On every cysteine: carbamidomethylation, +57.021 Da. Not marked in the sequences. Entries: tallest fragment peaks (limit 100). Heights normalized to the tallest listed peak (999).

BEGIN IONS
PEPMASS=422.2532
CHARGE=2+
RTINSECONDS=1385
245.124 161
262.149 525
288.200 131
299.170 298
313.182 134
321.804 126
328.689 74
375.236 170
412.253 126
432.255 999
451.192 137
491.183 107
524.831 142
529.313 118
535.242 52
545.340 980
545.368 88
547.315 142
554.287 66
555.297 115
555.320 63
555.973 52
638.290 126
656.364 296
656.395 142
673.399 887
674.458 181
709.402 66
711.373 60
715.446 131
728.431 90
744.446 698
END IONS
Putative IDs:
* VAQLGLSR [very high, 99%]
Modified residues: none
Chemical formula: C36H66N12O11
Share of listed intensity explained: 70%
Backbone bonds with an ion: 6 of 7
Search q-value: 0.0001
From protein: Vitamin B12-dependent ribonucleotide reductase (CCNA_01966, A0A0H3C970)
Protein positions: 66-73
Species: Caulobacter vibrioides
Neutral mass: 842.492 Da
Assignments: {"y4": 432.255, "y5": 545.340, "y6": 673.399, "y7": 744.446, "y2": 262.149, "b3": 299.170, "y6-NH3": 656.364, "y3": 375.236, "y2-NH3": 245.124, "b4": 412.253, "y6-NH3²⁺": 328.689}

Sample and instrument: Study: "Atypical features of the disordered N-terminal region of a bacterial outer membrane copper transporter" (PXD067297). Sample source (organism): Caulobacter vibrioides NA1000. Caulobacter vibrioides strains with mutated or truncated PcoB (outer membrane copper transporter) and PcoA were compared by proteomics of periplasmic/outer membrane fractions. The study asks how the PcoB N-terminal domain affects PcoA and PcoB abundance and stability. Digestion of the proteins employed trypsin. The mass spectrometer used for acquisition was timsTOF Pro.